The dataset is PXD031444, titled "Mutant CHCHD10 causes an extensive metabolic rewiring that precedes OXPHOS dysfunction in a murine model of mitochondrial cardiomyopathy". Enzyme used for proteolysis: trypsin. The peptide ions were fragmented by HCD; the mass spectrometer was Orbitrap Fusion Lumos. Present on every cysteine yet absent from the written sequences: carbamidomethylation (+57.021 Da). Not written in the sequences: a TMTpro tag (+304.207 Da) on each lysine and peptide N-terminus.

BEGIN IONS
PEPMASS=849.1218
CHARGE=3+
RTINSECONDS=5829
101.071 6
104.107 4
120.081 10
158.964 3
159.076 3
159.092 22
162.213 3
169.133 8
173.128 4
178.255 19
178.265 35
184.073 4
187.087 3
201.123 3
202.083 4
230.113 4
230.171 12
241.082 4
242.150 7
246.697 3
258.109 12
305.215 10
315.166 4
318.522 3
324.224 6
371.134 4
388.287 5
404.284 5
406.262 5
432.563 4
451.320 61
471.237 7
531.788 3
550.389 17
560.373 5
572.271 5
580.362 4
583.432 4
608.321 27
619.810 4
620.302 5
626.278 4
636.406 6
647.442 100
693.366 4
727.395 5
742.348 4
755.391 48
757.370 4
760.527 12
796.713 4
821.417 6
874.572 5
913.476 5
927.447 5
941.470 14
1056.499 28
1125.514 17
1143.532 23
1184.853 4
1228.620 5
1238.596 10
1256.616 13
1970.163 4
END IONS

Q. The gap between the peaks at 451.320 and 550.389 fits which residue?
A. Observed 99.069, residue mass 99.068, matched to valine (V).

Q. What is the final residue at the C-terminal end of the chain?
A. Lysine, K.

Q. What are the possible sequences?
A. TSDFWDSLQEASNLPVK - high

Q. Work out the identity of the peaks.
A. 101.071 -> Imm-Q; 120.081 -> Imm-F; 159.076 -> int AS; 159.092 -> Imm-W; 173.128 -> int SL-CO; 184.073 -> int SN-H2O; 201.123 -> int SL; 202.083 -> int SN; 230.113 -> int QE-CO; 242.150 -> int LQ; 258.109 -> int QE; 305.215 -> intact tag; 315.166 -> int SNL; 324.224 -> y(3)^2+; 406.262 -> b(1); 451.320 -> y(1); 550.389 -> y(2); 608.321 -> b(3); 647.442 -> y(3); 727.395 -> a(4); 755.391 -> b(4); 760.527 -> y(4); 874.572 -> y(5); 913.476 -> a(5); 941.470 -> b(5); 1056.499 -> b(6); 1125.514 -> b(7)-H2O; 1143.532 -> b(7); 1228.620 -> a(8); 1238.596 -> b(8)-H2O; 1256.616 -> b(8)